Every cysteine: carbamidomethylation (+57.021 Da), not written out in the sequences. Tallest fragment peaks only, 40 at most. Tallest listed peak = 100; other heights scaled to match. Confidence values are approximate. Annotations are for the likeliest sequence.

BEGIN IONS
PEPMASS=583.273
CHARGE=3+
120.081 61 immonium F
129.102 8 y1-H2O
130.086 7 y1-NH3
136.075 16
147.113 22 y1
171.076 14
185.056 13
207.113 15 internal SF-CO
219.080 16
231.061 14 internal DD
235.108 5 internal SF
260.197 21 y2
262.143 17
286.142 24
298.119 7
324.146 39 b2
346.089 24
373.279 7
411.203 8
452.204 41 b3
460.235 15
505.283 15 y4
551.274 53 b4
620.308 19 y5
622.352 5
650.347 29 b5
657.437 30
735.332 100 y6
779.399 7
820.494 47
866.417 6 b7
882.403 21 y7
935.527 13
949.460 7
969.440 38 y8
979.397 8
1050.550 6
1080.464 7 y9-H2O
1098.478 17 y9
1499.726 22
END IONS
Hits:
* WHQVVESFDDMNLK | high
Molecular formula: C78H114N20O24S; Bonds covered: 11 of 13; Residues whose order the peaks leave open: W1-H2, M11-N12

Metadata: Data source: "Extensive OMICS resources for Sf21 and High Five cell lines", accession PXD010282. Species listed for the study: Spodoptera frugiperda and Trichoplusia ni. Conditions of this sample: strain: High Five; material: cells; extract: tryptic peptides, high pH reversed-phase prefractionated; method: MaxQuant Andromeda peak list, HCD FTMS. The peptides result from digestion with trypsin. Note that fragments of known charge are reported as if singly charged.